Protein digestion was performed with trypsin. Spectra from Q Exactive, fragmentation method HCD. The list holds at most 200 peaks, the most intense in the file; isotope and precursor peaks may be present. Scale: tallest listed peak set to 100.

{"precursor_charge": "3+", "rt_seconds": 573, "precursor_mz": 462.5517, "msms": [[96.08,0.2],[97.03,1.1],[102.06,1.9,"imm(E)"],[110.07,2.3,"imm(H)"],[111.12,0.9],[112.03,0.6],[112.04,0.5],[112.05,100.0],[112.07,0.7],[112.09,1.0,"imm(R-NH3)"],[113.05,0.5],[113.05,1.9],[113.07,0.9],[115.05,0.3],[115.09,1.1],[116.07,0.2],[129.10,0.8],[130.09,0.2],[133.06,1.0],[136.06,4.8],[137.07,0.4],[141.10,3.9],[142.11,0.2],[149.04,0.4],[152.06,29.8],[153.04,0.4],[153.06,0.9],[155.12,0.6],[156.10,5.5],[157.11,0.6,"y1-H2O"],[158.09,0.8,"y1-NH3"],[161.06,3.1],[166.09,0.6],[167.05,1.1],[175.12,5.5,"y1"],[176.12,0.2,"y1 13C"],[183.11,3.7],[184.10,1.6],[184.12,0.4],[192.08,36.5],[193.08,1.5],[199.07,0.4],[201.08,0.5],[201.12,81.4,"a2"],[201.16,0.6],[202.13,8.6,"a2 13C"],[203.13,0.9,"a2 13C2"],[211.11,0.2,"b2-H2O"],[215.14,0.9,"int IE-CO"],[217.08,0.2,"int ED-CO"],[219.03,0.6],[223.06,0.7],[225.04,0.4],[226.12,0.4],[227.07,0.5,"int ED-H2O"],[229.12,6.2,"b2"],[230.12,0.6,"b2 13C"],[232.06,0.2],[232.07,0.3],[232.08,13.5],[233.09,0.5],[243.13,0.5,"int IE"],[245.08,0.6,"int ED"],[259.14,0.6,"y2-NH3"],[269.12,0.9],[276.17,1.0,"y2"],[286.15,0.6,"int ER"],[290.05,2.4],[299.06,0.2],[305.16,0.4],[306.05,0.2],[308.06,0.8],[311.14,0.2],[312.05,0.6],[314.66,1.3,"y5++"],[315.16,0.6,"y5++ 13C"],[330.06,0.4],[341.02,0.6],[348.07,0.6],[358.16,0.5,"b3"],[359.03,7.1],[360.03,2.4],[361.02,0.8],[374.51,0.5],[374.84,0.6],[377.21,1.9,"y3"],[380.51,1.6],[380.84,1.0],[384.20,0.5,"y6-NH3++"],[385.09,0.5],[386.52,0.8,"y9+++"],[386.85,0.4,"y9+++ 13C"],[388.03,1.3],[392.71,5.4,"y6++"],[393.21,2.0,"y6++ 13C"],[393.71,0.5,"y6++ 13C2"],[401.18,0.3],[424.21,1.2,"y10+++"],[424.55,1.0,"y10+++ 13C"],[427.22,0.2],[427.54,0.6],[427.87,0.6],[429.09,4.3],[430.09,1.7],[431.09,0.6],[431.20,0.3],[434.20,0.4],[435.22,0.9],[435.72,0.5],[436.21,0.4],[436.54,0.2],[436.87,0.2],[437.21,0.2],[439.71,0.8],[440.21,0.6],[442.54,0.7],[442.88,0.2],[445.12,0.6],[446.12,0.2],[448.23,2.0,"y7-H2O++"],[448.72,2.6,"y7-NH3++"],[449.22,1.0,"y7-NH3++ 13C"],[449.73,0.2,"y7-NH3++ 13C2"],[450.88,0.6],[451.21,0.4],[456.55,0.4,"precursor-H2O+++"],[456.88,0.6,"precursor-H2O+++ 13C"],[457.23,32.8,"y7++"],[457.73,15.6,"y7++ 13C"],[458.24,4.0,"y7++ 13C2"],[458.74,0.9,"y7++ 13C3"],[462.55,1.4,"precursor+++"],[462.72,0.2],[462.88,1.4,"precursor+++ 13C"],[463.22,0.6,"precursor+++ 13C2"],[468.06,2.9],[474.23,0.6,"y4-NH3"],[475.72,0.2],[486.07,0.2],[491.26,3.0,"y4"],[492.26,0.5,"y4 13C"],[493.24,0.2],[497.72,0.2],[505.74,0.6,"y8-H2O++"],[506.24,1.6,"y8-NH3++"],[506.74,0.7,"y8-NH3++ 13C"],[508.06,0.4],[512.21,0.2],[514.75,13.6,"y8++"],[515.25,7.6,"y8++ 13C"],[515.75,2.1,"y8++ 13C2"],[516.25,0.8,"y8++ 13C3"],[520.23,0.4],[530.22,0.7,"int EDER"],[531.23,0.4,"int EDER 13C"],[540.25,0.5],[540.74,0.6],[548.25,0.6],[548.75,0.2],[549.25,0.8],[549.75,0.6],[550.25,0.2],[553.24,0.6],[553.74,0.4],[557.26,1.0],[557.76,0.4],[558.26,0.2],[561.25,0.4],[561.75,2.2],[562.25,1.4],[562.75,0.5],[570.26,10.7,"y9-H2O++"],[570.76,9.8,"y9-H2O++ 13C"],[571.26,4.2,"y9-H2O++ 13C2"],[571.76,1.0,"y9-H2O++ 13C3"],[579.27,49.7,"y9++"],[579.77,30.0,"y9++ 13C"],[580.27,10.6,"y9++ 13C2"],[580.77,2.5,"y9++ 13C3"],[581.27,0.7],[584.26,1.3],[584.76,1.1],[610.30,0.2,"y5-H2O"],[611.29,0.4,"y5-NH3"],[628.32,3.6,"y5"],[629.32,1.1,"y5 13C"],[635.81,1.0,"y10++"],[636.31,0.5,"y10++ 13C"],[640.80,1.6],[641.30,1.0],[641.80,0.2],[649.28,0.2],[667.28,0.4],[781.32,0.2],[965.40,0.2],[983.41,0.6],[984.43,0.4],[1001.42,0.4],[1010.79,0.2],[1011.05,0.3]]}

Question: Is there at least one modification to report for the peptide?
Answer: No, none to report.

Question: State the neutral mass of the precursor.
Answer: 1384.633 Da [(m/z − 1.00728) × 3].

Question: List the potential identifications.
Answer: DIEDERHNTTR (near certain, 99%)